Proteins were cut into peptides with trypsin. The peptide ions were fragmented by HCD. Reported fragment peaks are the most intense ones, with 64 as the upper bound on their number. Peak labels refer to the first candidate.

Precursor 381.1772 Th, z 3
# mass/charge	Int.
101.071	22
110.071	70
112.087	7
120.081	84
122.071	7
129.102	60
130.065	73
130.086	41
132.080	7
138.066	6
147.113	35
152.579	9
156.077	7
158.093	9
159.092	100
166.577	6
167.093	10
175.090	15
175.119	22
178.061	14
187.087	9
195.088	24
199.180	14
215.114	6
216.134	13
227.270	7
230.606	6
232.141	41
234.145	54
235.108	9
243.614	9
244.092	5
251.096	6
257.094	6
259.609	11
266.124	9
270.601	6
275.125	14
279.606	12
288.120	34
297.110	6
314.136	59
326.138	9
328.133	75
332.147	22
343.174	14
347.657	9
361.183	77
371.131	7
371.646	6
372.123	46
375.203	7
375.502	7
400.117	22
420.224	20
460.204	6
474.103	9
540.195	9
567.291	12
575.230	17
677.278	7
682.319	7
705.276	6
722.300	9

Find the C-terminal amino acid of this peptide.
Lysine (K)

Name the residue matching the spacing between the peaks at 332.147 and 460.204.
The observed gap, 128.057, agrees with the residue mass of glutamine (Q), 128.059.

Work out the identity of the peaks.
[(147.113, "y1"), (234.145, "y2"), (420.224, "y3"), (567.291, "y4"), (682.319, "y5"), (195.088, "b2"), (332.147, "b3"), (166.577, "b3^2+"), (460.204, "b4"), (230.606, "b4^2+"), (575.230, "b5"), (288.120, "b5^2+"), (722.300, "b6"), (129.102, "y1-H2O"), (130.086, "y1-NH3"), (216.134, "y2-H2O"), (314.136, "b3-H2O"), (279.606, "b5-NH3^2+"), (705.276, "b6-NH3"), (167.093, "a2"), (375.502, "parent-NH3^3+"), (244.092, "internal-QD"), (266.124, "internal-HQ"), (275.125, "internal-HH"), (101.071, "Imm-Q"), (110.071, "Imm-H"), (120.081, "Imm-F"), (159.092, "Imm-W")]

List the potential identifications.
{"GHHQDFWSK": "high"}

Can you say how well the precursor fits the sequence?
The theoretical m/z is 381.1773, which gives an error of -0.3 ppm.